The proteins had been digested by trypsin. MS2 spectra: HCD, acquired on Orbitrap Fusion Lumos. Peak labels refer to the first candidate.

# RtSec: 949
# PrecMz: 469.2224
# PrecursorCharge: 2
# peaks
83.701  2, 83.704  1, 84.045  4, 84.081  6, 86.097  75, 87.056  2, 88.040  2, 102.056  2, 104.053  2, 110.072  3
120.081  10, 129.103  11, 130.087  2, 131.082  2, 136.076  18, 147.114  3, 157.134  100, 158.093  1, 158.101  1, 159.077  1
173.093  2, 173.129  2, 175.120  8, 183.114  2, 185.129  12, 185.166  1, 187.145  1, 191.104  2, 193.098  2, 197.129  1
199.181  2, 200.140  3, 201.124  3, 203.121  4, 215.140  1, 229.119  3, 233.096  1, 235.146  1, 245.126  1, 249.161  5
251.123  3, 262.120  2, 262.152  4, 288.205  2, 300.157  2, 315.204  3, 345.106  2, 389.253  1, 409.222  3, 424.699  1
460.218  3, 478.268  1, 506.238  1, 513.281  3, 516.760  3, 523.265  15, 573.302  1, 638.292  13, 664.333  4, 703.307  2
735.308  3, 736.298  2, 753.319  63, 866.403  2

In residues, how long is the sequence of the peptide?
The peptide is 8 residues long.

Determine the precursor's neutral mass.
Applying (m/z − 1.00728) × 2 yields 936.430 Da.

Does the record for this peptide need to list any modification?
Negative.

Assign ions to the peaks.
y1 +R = 175.120, y2 +S = 262.152, y3 +F = 409.222, y4 +N = 523.265, y5 +D = 638.292, y6 +D = 753.319, y7 +I = 866.403, b2 +AI = 185.129, b3 +D = 300.157, y1-17 = 158.093, y2-17 = 245.126, y4-17 = 506.238, y6-18 = 735.308, y6-17 = 736.298, y7-18^2 = 424.699, a2 = 157.134, precursor-18^2 = 460.218, internal ID-28 = 201.124, internal ID = 229.119, internal NF = 262.120, internal DDN = 345.106, L/I immonium = 86.097, N immonium = 87.056, D immonium = 88.040, F immonium = 120.081

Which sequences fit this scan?
AIDDNFSR - 0.99

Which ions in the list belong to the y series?
y1, y2, y3, y4, y5, y6 and y7.